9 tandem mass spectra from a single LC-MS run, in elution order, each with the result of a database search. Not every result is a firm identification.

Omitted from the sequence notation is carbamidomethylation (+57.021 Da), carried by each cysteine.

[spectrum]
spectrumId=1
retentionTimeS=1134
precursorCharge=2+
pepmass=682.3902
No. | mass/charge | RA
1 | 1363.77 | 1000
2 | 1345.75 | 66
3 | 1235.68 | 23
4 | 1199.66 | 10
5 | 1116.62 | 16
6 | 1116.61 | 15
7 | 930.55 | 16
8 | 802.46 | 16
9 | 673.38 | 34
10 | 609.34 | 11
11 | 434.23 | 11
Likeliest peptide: LLRNGTFKGETK (probable)
Precursor error: +2.9 ppm; Backbone bonds with an ion: 4 of 11
Explained peaks: 434.23 -> y4, 609.34 -> b11^2, 673.38 -> precursor-18^2, 802.46 -> b7, 930.55 -> b8, 1116.62 -> b10, 1199.66 -> b11-18, 1363.77 -> precursor

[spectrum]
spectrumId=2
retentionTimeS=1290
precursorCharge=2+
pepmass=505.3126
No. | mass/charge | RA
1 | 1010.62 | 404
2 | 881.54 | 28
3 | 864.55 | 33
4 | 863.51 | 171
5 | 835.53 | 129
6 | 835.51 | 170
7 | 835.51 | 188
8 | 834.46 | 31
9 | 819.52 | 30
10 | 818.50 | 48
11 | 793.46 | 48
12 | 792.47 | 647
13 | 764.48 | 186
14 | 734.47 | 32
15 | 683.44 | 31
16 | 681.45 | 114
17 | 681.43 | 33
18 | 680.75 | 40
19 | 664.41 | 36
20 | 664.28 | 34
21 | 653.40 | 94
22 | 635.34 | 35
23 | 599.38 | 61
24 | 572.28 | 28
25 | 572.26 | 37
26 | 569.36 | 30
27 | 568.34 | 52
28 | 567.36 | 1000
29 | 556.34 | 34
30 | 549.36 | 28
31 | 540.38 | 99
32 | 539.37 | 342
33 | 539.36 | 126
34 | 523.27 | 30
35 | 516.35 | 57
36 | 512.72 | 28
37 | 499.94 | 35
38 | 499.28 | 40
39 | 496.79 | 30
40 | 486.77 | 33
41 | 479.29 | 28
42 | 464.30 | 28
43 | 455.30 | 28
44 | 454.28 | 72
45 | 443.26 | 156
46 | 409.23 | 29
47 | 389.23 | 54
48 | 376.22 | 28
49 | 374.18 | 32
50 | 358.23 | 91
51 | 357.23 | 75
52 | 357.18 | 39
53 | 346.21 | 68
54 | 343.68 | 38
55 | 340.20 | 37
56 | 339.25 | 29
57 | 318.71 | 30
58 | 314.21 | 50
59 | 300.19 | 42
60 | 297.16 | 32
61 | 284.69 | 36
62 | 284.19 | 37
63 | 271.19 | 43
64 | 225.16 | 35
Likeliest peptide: SLRPLPQAK (secure)
Precursor error: +2.6 ppm; Backbone bonds with an ion: 6 of 8
Explained peaks: 340.20 -> b3-17, 346.21 -> y3, 357.23 -> b3, 443.26 -> y4, 454.28 -> b4, 464.30 -> int RPLP, 496.79 -> precursor-17^2, 539.37 -> a5, 556.34 -> y5, 567.36 -> b5, 653.40 -> y6, 664.41 -> b6, 764.48 -> a7, 792.47 -> b7, 835.51 -> a8, 863.51 -> b8

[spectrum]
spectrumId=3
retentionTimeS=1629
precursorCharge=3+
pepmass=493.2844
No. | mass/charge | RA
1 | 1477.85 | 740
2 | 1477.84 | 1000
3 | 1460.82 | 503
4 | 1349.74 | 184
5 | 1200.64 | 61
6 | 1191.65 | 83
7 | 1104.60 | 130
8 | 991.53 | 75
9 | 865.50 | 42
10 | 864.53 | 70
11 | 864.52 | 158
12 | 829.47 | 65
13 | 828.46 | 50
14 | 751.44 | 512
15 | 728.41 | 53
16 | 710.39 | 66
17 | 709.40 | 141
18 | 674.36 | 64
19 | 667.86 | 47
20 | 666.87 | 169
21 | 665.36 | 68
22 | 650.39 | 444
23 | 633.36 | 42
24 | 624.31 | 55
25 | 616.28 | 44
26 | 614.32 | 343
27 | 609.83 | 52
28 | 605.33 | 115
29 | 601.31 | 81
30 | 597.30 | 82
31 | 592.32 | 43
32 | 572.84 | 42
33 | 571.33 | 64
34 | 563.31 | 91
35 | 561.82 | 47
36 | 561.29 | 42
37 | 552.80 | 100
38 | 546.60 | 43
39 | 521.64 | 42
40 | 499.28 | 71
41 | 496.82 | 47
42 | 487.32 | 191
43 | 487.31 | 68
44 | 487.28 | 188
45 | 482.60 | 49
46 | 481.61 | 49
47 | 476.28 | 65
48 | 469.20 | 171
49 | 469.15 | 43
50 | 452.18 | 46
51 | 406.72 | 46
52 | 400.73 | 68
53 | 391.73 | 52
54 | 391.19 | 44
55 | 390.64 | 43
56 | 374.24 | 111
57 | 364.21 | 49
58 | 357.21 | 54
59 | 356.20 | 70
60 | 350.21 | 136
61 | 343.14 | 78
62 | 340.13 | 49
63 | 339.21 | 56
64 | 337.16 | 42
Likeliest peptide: KQNDKLTYINIK (secure)
Precursor error: +0.9 ppm; Backbone bonds with an ion: 8 of 11
Explained peaks: 357.21 -> y3-17, 364.21 -> b6^2, 374.24 -> y3, 469.20 -> b4-17, 487.28 -> precursor-18^3, 487.32 -> y4, 496.82 -> y8^2, 552.80 -> b9^2, 597.30 -> b5-17, 601.31 -> b10-17^2, 609.83 -> b10^2, 614.32 -> b5, 633.36 -> y5-17, 650.39 -> y5, 666.87 -> y11-17^2, 709.40 -> b6-18, 710.39 -> b6-17, 751.44 -> y6, 828.46 -> b7, 864.52 -> y7, 991.53 -> b8, 1104.60 -> b9, 1200.64 -> b10-18, 1349.74 -> y11, 1477.84 -> precursor

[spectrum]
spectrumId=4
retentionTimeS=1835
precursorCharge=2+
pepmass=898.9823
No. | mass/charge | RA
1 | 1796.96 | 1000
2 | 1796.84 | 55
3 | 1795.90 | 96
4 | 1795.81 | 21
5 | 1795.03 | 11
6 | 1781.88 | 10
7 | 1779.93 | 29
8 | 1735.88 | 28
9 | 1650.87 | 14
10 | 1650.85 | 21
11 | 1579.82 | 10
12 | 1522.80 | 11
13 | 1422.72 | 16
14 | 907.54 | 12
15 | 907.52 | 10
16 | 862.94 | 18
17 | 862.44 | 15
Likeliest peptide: FKVKENSNFTAELAAK (uncertain)
Explained peaks: 1422.72 -> y13, 1579.82 -> b14, 1650.85 -> b15, 1796.96 -> precursor

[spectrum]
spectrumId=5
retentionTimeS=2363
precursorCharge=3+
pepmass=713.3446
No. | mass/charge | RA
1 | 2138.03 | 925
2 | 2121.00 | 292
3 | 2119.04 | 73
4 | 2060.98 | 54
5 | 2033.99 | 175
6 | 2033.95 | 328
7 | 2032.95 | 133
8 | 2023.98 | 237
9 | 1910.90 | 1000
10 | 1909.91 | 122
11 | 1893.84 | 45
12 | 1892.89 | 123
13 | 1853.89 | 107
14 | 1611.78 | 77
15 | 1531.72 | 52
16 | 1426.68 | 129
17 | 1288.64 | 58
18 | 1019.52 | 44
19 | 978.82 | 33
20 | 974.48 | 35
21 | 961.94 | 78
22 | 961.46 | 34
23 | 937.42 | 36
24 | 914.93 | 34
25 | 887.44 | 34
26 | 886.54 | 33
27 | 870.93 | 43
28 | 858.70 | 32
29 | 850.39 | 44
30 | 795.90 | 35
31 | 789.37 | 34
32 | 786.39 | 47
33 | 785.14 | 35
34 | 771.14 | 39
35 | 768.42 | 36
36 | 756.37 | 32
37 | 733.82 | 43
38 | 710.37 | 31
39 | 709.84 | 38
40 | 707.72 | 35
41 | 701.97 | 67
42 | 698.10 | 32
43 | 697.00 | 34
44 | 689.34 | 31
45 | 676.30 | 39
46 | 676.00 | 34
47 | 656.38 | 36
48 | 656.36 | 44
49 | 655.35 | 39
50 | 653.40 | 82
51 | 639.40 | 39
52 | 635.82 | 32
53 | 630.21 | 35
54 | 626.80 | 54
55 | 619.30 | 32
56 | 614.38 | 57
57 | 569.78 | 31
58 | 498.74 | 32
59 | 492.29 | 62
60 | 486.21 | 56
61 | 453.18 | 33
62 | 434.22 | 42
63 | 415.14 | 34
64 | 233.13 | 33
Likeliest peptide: NIGNQWHADKSTMYGIFR (secure)
Precursor error: -2.0 ppm; Backbone bonds with an ion: 10 of 17
Explained peaks: 453.18 -> int TMYG, 486.21 -> int GNQW, 492.29 -> y4, 635.82 -> y11-18^2, 655.35 -> y5, 733.82 -> b13-17^2, 786.39 -> y6, 850.39 -> b7, 887.44 -> y7, 974.48 -> y8, 1288.64 -> y11, 1611.78 -> y13, 1853.89 -> y15, 1892.89 -> y16-18, 1910.90 -> y16, 2023.98 -> y17, 2138.03 -> precursor

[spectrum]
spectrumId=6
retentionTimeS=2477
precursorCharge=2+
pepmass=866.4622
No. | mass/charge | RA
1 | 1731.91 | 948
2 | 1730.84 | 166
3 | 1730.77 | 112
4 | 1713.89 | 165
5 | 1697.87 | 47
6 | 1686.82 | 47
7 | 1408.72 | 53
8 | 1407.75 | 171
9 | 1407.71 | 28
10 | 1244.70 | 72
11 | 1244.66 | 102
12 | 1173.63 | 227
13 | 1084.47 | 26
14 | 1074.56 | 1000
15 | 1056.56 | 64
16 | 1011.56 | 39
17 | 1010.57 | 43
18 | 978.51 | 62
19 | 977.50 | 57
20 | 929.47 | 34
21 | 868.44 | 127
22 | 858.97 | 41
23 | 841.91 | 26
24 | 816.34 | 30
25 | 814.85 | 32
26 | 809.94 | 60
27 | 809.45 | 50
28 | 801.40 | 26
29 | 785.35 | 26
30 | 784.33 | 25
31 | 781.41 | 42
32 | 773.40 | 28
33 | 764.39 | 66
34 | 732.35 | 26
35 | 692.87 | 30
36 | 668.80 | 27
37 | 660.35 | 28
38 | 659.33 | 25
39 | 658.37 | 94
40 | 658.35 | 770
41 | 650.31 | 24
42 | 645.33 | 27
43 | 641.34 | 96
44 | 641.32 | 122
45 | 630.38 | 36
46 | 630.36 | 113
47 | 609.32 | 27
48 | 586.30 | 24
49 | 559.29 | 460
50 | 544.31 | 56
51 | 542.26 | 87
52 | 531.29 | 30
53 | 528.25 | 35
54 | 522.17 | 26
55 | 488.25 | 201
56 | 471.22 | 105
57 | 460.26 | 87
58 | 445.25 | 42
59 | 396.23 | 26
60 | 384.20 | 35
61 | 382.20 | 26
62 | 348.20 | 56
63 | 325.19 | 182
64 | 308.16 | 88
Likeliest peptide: NPIYAVPNVGVM(ox)SGIGK (probable)
Precursor error: +4.2 ppm; Backbone bonds with an ion: 7 of 16
Explained peaks: 308.16 -> b3-17, 325.19 -> b3, 460.26 -> a4, 471.22 -> b4-17, 488.25 -> b4, 531.29 -> a5, 542.26 -> b5-17, 544.31 -> y6-64, 559.29 -> b5, 630.36 -> a6, 641.32 -> b6-17, 658.35 -> b6, 764.39 -> y8, 809.45 -> y16^2, 977.50 -> y10, 978.51 -> y10+i, 1010.57 -> y11-64, 1056.56 -> y11-18, 1074.56 -> y11, 1173.63 -> y12, 1244.66 -> y13, 1407.75 -> y14, 1731.91 -> precursor

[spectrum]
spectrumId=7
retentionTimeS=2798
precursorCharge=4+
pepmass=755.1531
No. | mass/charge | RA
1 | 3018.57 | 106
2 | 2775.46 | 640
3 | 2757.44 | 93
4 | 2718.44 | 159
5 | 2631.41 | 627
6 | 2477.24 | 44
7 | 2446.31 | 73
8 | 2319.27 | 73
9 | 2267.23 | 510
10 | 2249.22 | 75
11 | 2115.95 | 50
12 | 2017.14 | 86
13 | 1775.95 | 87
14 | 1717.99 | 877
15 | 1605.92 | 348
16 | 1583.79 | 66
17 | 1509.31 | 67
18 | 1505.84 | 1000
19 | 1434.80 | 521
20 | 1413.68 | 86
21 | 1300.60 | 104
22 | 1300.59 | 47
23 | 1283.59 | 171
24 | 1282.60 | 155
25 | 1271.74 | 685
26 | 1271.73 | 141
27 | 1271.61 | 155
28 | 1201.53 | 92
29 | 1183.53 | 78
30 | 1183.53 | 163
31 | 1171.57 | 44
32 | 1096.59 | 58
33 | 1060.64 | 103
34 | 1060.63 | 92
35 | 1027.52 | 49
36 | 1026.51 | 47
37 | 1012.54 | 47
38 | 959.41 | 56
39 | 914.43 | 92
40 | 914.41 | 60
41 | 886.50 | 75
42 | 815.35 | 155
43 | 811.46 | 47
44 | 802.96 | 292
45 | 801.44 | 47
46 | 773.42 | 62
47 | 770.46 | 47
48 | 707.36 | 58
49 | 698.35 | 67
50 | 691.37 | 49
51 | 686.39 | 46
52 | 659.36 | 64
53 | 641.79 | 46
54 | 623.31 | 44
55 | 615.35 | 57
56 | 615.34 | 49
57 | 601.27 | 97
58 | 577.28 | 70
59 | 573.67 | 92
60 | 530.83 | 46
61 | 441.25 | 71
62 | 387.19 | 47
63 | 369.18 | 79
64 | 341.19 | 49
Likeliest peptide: ELGSPSQKSDDGVLVAYPNPAKDYLIIK (probable)
Precursor error: +2.5 ppm; Backbone bonds with an ion: 11 of 27
Explained peaks: 369.18 -> b4-18, 387.19 -> b4, 441.25 -> int PSQK, 530.83 -> y9^2, 601.27 -> b12^2, 623.31 -> int PNPAKD, 698.35 -> b14-18^2, 802.96 -> y14^2, 1060.64 -> y9, 1183.53 -> b12-18, 1201.53 -> b12, 1271.73 -> y11, 1282.60 -> b13-18, 1283.59 -> b13-18+i, 1300.60 -> b13, 1413.68 -> b14, 1434.80 -> y12, 1505.84 -> y13, 1509.31 -> precursor^2, 1583.79 -> b16, 1717.99 -> y15, 2319.27 -> y21, 2631.41 -> y24, 2718.44 -> y25, 2757.44 -> y26-18, 2775.46 -> y26

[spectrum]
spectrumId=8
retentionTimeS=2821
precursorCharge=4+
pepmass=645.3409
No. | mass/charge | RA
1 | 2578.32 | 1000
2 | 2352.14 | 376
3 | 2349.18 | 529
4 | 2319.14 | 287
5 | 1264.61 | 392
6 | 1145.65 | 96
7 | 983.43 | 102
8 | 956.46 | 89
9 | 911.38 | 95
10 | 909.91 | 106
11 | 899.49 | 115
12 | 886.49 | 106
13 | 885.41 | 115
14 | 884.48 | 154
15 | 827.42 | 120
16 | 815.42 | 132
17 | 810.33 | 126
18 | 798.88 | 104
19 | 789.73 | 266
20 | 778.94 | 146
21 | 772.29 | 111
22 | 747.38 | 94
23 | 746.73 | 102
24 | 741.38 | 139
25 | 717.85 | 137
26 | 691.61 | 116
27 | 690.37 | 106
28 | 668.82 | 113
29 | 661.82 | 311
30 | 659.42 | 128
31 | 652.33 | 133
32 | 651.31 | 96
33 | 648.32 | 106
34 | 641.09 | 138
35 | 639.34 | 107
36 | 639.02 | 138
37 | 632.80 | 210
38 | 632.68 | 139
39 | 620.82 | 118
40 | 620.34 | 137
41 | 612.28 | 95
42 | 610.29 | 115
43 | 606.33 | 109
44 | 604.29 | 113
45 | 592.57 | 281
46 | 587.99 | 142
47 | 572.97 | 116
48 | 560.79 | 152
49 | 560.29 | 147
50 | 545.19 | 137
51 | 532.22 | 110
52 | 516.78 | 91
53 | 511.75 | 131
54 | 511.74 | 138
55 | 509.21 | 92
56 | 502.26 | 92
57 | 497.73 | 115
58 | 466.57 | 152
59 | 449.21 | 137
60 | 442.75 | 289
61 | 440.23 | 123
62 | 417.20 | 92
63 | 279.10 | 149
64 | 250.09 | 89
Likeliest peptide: VIQHEYDHIEGILFTDHLSALK (probable)
Precursor error: +4.6 ppm; Backbone bonds with an ion: 7 of 21
Explained peaks: 442.75 -> y8^2, 511.74 -> b8^2, 560.29 -> y19^4, 632.80 -> b10^2, 641.09 -> precursor-17^4, 717.85 -> b12^2, 778.94 -> y14^2, 884.48 -> y8, 885.41 -> b7, 1264.61 -> b10, 2319.14 -> b20, 2349.18 -> y20-17, 2578.32 -> precursor

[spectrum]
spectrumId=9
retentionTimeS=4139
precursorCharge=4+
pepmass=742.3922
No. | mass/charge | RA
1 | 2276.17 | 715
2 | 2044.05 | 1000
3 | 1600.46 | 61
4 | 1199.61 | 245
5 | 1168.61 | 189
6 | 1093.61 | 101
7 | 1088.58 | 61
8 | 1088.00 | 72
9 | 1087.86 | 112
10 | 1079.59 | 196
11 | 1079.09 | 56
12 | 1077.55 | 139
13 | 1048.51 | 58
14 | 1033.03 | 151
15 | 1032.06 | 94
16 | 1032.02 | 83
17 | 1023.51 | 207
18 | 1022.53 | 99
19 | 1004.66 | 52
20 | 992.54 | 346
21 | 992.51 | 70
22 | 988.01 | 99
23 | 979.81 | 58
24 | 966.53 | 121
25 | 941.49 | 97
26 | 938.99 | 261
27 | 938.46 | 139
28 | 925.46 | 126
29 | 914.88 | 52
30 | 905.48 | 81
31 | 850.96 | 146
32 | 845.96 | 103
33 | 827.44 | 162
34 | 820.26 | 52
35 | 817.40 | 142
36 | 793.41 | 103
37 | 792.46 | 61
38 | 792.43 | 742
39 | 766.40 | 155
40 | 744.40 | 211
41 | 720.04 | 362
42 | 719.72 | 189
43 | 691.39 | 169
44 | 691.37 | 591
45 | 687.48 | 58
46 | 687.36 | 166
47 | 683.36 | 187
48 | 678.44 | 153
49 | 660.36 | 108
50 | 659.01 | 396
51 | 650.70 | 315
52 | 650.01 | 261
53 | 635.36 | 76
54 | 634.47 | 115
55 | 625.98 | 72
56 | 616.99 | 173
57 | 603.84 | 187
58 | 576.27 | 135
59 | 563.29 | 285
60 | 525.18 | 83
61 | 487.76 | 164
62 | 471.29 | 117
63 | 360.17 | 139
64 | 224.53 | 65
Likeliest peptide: FGENKPFKDDKLVDELVSITGYPQVK (probable)
Precursor error: -1.3 ppm; Backbone bonds with an ion: 8 of 25
Explained peaks: 471.29 -> y4, 487.76 -> y9-18^2, 576.27 -> b5, 625.98 -> b16^3, 635.36 -> y17^3, 659.01 -> b17^3, 691.37 -> y6, 792.43 -> y7, 817.40 -> b14^2, 938.46 -> b16^2, 988.01 -> b17^2, 992.54 -> y9, 1022.53 -> b18-18^2, 1079.09 -> b19-18^2, 2044.05 -> b18-18, 2276.17 -> b20

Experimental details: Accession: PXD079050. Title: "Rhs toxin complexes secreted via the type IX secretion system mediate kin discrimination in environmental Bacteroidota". This sample is of Chryseobacterium nematophagum origin. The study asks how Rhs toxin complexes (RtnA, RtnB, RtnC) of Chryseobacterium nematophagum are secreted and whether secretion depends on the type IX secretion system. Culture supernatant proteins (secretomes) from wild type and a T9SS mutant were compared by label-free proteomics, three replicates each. Conditions of this sample: material: culture supernatant (secreted proteins); genotype: wild type; time: overnight culture; extract: TCA precipitation. The protease here was trypsin. Analysis was carried out on timsTOF HT.